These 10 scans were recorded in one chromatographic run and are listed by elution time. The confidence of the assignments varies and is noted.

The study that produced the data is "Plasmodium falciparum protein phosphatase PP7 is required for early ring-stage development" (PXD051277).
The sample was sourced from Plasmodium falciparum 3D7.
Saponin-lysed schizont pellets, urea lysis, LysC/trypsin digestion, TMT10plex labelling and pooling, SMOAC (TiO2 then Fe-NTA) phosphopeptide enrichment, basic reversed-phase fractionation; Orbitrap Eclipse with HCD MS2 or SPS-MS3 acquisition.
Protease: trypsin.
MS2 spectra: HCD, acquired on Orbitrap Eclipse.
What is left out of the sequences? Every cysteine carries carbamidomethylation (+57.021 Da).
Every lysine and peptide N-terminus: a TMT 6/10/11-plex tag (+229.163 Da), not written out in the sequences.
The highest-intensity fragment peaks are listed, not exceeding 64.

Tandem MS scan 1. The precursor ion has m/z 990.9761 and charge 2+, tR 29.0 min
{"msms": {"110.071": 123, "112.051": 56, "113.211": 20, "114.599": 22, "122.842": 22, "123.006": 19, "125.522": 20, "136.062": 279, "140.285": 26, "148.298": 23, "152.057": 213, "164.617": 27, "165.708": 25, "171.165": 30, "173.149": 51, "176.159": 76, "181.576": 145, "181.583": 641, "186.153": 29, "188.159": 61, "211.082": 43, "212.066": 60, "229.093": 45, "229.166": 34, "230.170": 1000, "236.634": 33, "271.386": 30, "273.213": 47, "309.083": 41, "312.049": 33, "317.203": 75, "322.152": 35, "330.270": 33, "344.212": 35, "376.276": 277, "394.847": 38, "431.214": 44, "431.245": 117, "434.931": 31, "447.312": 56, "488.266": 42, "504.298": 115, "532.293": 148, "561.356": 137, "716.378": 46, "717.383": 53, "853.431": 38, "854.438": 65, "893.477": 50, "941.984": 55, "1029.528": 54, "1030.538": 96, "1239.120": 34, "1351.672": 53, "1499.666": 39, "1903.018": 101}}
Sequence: SNTPSHHS(+79.97)FDNAK via the M+1 peak [99%]
Order not shown by the fragments: P4-S5, H7-D10
Peak identities:
cleaved tag 230.17
y1 376.28
b3 532.29
y3 561.36
H immonium 110.07
b2 431.25
a3 504.30
y7-H3PO4 iso1 1030.54
b1 317.20
b6 iso1 854.44
y2 447.31
y7-H3PO4 1029.53
b5 iso1 717.38
b5 716.38
b6 853.43
int(PSH) 322.15

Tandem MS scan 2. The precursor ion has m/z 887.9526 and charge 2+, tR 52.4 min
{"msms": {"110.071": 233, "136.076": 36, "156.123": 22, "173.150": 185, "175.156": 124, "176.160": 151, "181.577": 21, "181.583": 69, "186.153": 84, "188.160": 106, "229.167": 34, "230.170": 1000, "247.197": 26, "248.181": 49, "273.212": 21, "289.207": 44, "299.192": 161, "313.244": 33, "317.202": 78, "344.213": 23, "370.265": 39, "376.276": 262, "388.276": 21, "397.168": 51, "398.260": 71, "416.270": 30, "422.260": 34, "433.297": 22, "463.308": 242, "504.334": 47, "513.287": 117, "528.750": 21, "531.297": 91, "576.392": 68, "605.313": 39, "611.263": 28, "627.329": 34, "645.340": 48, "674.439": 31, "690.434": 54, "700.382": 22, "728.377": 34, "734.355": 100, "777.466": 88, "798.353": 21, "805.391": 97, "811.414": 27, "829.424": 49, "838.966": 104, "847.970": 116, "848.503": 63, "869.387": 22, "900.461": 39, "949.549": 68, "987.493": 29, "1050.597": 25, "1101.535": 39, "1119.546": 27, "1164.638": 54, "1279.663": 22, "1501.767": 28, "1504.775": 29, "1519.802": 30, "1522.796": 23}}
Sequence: S(+79.97)VN(+0.98)NTTASNISK [90%]
Order not shown by the fragments: none
Peak identities:
cleaved tag 230.17
y1 376.28
y2 463.31
b3-H3PO4 513.29
prec-H3PO4^2 838.97
y5 777.47
b2-H3PO4 398.26
y7 949.55
y3 576.39
y6 848.50
y9 1164.64
y4 690.43
b1 397.17
b6-H3PO4 829.42
b7-H3PO4 900.46
b9-H3PO4 1101.54
b4-H3PO4 627.33
b5-H3PO4 728.38
b8-H3PO4 987.49
b3 611.26
y8 1050.60
y10 1279.66

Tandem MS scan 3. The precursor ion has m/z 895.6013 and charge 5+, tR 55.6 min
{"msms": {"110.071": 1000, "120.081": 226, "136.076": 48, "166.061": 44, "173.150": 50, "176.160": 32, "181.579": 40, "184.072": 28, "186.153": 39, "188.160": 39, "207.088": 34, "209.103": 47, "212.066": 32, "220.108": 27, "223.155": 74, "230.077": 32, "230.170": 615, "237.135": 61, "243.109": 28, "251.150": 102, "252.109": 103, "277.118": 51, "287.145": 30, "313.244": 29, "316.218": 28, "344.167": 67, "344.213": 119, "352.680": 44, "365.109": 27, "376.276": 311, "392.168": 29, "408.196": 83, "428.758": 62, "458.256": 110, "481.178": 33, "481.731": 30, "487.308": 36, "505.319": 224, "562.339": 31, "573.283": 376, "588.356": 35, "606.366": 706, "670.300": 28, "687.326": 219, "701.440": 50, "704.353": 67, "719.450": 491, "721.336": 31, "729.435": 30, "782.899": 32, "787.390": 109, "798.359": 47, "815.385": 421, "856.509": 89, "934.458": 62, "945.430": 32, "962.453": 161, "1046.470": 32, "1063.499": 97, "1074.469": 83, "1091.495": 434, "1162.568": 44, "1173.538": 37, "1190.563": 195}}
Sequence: NNDNQFEVHNNDNDDDKNQYEEDS(+79.97)NAHLTEK via the M+1 peak [45%] or NNDNQFEVHNNDNDDDKNQY(+79.97)EEDSNAHLTEK via the M+1 peak [40%]
Peak identities (top candidate):
H immonium 110.07
y3 606.37
cleaved tag 230.17
y4 719.45
b7 1091.50
b5 815.39
b3 573.28
y1 376.28
F immonium 120.08
y2 505.32
b4 687.33
b8 1190.56
b6 962.45
b1 344.21
b2 458.26
a5 787.39
int(HN) 252.11
int(HL) 251.15
a7 1063.50
y5 856.51
b7-NH3 1074.47
int(HL-CO) 223.16
y5^2 428.76
a6 934.46
int(VH) 237.14
int(FE) 277.12
y4-H2O 701.44
Y immonium 136.08
b5-NH3 798.36
int(AH) 209.10
a8 1162.57
b8-NH3 1173.54
y2-H2O 487.31
y3-H2O 588.36
int(HNND) 481.18
b6-NH3 945.43
int(ND) 230.08
b10^2 721.34
int(NQ) 243.11
a1 316.22
b4-NH3 670.30

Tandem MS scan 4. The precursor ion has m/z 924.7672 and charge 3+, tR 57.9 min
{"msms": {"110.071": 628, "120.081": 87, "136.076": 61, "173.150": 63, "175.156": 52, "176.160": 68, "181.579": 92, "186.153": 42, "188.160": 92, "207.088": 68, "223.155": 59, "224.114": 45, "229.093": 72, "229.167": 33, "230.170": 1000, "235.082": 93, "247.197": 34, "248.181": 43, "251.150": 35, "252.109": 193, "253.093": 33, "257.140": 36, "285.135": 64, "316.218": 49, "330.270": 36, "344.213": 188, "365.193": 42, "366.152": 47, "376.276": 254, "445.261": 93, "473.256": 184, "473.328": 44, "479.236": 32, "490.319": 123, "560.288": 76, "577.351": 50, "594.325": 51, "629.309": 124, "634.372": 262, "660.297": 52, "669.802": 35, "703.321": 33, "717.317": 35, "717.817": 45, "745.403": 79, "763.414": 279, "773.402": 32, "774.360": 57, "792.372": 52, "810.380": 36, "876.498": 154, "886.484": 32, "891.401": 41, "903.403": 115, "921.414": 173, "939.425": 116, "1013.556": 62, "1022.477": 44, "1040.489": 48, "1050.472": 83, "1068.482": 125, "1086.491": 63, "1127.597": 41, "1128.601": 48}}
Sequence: NESS(+79.97)YEFHNNINHIEGSNK via the M+1 peak [98%]
Order not shown by the fragments: S4-I11
Peak identities:
cleaved tag 230.17
H immonium 110.07
y5 763.41
y4 634.37
y1 376.28
int(HN) 252.11
b1 344.21
b2 473.26
b6-H3PO4 921.41
y6 876.50
b7-H3PO4 1068.48
b4-H3PO4 629.31
y2 490.32
a2 445.26
F immonium 120.08
y5-H2O 745.40
b3 560.29
int(NN) 229.09
int(FH) 285.14
y7 1013.56
Y immonium 136.08
int(HI-CO) 223.16
b9-H3PO4^2 660.30
b5-H3PO4 792.37
y3 577.35
a1 316.22
y8 iso1 1128.60
int(HNN) 366.15
b10-H3PO4^2 iso1 717.82
int(HN-CO) 224.11
int(INH) 365.19
y8 1127.60
int(FH-CO) 257.14
int(HI) 251.15
b10-H3PO4^2 717.32
int(HNNI) 479.24

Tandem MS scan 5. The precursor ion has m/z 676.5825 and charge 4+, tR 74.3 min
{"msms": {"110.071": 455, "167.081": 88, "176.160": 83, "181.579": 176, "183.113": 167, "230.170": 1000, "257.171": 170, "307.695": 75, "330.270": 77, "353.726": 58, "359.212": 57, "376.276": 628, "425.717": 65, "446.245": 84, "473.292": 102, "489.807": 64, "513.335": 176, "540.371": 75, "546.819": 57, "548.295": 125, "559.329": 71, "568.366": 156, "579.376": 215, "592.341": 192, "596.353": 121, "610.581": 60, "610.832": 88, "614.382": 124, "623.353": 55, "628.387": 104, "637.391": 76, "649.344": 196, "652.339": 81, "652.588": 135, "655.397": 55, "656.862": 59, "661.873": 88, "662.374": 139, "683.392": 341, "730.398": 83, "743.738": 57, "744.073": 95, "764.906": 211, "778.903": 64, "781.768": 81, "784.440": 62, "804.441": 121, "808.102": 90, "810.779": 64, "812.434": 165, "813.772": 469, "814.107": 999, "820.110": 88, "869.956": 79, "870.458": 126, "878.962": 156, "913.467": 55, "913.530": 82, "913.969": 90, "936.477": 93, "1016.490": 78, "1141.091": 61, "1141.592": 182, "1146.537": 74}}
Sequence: ESICLS(+79.97)DEHMVDDEKK via the M+1 peak [99%]
Order not shown by the fragments: C4-E8, D12-K15
Peak identities:
cleaved tag 230.17
y1 376.28
H immonium 110.07
y7^2 iso1 662.37
y6^2 596.35
y7^2 661.87
b2 446.25
y8^2 730.40
b7-H3PO4 1016.49
b3 559.33
b1 359.21
y5^2 546.82

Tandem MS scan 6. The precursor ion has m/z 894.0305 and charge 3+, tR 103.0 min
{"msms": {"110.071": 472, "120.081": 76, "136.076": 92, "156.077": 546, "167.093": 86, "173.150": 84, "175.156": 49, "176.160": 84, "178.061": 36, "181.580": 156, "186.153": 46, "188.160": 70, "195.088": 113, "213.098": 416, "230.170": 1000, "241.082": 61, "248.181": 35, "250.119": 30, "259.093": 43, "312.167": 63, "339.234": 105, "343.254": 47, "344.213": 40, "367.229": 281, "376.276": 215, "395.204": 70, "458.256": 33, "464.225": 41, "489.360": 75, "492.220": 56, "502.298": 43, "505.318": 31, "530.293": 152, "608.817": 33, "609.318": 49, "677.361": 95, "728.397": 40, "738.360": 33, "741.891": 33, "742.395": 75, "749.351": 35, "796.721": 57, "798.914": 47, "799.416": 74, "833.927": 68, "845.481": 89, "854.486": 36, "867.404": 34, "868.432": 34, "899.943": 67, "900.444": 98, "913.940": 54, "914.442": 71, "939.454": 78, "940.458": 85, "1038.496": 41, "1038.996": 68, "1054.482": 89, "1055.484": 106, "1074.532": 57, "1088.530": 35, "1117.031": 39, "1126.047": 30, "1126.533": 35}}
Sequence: HYFFDDAKNS(+79.97)CPS(+79.97)T(+79.97)VGH [90%]
Order not shown by the fragments: F4-D5, A7-K8, S10-T14
Peak identities:
cleaved tag 230.17
y1 156.08
H immonium 110.07
y2 213.10
b1 367.23
b2 530.29
y2-H2O 195.09
b6 iso1 1055.48
a1 339.23
b3 677.36
Y immonium 136.08
b6 1054.48
b5 iso1 940.46
b5 939.45
F immonium 120.08
b9^2 iso1 799.42
y4-H3PO4 395.20
y3 312.17
b9^2 798.91
a2 502.30
b8^2 741.89

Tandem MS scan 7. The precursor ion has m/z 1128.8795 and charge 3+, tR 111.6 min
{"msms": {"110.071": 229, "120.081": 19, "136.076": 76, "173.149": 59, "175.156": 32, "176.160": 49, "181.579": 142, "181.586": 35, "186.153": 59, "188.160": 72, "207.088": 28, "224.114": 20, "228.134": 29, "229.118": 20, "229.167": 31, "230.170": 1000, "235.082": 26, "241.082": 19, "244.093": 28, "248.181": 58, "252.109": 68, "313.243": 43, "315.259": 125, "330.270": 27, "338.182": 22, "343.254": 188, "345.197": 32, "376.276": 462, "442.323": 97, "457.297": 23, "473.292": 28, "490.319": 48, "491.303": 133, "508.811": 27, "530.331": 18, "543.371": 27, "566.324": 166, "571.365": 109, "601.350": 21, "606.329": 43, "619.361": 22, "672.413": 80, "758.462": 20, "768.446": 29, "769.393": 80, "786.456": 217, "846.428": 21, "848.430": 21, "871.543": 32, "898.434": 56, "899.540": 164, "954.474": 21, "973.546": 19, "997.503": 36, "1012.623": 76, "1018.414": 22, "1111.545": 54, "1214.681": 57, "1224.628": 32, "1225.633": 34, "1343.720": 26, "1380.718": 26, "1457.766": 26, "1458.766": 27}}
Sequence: IVETNLISDENHNT(+79.97)N(+0.98)GVINVEYDDK [70%] or IVETNLISDENHN(+0.98)T(+79.97)NGVINVEYDDK [10%] or IVETNLISDEN(+0.98)HNT(+79.97)NGVINVEYDDK [5%]
Peak identities (top candidate):
cleaved tag 230.17
y1 376.28
H immonium 110.07
b5 786.46
b1 343.25
b6 899.54
y2 491.30
a1 315.26
b3 571.37
b2 442.32
b4 672.41
y4 769.39
Y immonium 136.08
b7 1012.62
int(NH) 252.11
b9 1214.68
y5 898.43
y7 1111.55
y3 606.33
y6 997.50
y8 iso1 1225.63
a6 871.54
y8 1224.63
int(NL) 228.13
b5-H2O 768.45
int(EN) 244.09
y2-H2O 473.29
a3 543.37
b11 iso1 1458.77
b10 1343.72
y10 1380.72
b11 1457.77
b13-NH3^2 846.43
int(VE) 229.12
int(NH-CO) 224.11
a5 758.46

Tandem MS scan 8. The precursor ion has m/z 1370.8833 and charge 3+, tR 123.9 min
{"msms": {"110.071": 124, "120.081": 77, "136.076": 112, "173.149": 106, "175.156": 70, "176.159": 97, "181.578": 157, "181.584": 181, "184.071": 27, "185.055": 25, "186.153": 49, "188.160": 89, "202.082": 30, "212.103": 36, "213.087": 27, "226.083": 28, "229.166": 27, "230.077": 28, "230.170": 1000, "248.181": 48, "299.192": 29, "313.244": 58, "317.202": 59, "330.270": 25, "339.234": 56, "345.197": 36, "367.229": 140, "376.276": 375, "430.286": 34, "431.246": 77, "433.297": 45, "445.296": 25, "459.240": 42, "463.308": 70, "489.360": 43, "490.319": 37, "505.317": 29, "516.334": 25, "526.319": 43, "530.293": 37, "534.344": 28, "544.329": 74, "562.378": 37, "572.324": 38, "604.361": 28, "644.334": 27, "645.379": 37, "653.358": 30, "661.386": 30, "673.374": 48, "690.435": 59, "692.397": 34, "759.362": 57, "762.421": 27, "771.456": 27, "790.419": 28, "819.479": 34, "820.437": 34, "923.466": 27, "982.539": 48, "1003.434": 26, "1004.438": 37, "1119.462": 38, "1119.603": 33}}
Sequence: HYNDEDDNYDSNFYNDFFS(+79.97)NAYDDESNNK via the M+1 peak [25%] or HYNDEDDNY(+79.97)DSNFYNDFFSNAYDDESNNK via the M+1 peak [20%] or HYNDEDDNYDS(+79.97)NFYNDFFSNAYDDESNNK via the M+1 peak [10%] or HYNDEDDNYDSNFYNDFFSNAY(+79.97)DDESNNK via the M+1 peak [10%]
Peak identities (top candidate):
cleaved tag 230.17
y1 376.28
b1 367.23
H immonium 110.07
Y immonium 136.08
F immonium 120.08
b4 759.36
a1 339.23
b2 530.29
b6 iso1 1004.44
y2 490.32
y5 820.44
y3 604.36
b3 644.33
b6 1003.43

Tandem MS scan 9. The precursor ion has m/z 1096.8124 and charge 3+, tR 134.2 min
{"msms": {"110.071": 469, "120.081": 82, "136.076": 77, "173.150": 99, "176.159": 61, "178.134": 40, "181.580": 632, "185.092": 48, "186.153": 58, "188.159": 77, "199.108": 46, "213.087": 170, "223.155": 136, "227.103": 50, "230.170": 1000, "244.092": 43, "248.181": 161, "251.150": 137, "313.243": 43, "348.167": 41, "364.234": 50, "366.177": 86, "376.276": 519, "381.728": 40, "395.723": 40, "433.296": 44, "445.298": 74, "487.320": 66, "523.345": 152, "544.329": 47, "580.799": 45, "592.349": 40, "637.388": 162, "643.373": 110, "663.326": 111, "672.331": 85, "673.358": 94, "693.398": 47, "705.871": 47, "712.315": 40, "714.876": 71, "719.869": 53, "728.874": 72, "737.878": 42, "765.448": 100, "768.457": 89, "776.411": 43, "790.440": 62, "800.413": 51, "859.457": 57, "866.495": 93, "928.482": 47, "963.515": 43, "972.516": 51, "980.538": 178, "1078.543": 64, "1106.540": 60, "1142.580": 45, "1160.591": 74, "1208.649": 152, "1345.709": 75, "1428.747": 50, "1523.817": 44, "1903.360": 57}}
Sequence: TRSS(+79.97)FS(+79.97)S(+79.97)VDS(+79.97)NIIHIDNTQNFK [45%] or TRS(+79.97)SFS(+79.97)S(+79.97)VDS(+79.97)NIIHIDNTQNFK [35%] or T(+79.97)RSSFS(+79.97)S(+79.97)VDS(+79.97)NIIHIDNTQNFK [5%]
Peak identities (top candidate):
cleaved tag 230.17
y1 376.28
H immonium 110.07
y6 980.54
y3 637.39
y8 1208.65
y2 523.35
b4-H3PO4 643.37
y4 765.45
y9^2 673.36
y5 866.50
int(HID) 366.18
F immonium 120.08
y9 1345.71
b2 487.32
y7-NH3 1078.54
b5-H3PO4 790.44
int(IIH) 364.23
y6-NH3 963.52
b5-H3PO4^2 395.72

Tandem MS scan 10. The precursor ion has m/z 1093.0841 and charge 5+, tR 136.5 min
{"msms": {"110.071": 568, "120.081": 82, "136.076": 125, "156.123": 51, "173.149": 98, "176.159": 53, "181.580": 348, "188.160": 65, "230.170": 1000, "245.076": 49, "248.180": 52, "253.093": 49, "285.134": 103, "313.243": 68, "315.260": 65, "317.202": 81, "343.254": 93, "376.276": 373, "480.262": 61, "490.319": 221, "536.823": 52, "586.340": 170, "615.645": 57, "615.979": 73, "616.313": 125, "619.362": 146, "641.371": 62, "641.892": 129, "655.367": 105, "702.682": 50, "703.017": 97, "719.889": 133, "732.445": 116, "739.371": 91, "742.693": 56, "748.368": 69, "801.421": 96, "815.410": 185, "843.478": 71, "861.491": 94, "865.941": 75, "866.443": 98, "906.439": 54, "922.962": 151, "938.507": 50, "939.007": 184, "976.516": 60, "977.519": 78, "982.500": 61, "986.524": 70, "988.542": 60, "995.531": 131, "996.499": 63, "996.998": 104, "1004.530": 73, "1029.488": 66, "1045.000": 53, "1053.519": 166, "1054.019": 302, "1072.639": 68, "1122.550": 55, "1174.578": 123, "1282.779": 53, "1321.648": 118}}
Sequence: LQDNDKHEYENFNHLEDDESTYDDLSYDHFT(+79.97)DDELENK via the M+2 peak [85%]
Order not shown by the fragments: Q2-D3, N4-D5, K6-H7, L15-D32
Peak identities:
cleaved tag 230.17
H immonium 110.07
y1 376.28
b13^2 iso1 1054.02
y2 490.32
b5 815.41
b3 586.34
b13^2 1053.52
b11^2 922.96
y3 619.36
b8^2 719.89
b11^3 iso2 616.31
Y immonium 136.08
y8-H3PO4 1174.58
y9-H3PO4 1321.65
y4 732.45
b7^2 655.37
b12^2 iso1 997.00
int(HF) 285.13
b10^2 iso1 866.44
b13^3 iso1 703.02
b9^2 801.42
y5 861.49
b1 343.25
F immonium 120.08
y6 iso1 977.52
b10^2 865.94
b11^3 iso1 615.98
y5-H2O 843.48
b14^3 748.37
a1 315.26
b12^2 996.50
b8^3 480.26
y6 976.52
b11^3 615.65
b13-NH3^2 1045.00
b13^3 702.68
int(DH) 253.09
int(ED) 245.08